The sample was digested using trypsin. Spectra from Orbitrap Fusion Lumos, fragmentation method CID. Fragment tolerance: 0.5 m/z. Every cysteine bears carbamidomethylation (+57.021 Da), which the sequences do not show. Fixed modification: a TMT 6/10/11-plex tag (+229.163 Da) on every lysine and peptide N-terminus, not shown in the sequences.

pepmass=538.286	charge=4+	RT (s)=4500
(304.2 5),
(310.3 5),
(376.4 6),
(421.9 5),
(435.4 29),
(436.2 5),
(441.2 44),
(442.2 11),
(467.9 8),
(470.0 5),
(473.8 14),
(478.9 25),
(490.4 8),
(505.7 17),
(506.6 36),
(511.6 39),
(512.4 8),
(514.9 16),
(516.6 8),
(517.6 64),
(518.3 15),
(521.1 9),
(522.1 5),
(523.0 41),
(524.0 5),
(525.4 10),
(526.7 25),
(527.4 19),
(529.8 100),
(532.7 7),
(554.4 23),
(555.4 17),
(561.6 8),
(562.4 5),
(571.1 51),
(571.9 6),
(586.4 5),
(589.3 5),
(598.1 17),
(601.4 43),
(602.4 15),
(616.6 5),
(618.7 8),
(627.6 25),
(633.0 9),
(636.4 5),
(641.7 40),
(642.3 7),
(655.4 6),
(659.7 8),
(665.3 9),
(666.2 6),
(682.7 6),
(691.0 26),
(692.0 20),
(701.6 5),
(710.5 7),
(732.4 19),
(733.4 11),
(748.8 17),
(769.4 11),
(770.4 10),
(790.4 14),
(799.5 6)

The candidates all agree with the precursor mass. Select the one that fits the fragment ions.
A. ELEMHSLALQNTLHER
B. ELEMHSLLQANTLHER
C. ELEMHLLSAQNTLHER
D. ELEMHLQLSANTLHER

Select A (ELEMHSLALQNTLHER).

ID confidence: 99%
Fragment assignments: 304.2 y2 | 435.4 b5++ | 441.2 y3 | 442.2 y3 M+1 | 473.8 y12+++ | 478.9 b6++ | 505.7 y8++ | 517.6 y13+++ | 554.4 y4 | 571.1 b8++ | 598.1 y10++ or y15+++ | 601.4 b3 | 602.4 b3 M+1 | 627.6 b9++ | 641.7 y11++ | 655.4 y5 | 732.4 b4 | 733.4 b4 M+1 | 748.8 b11++ | 769.4 y6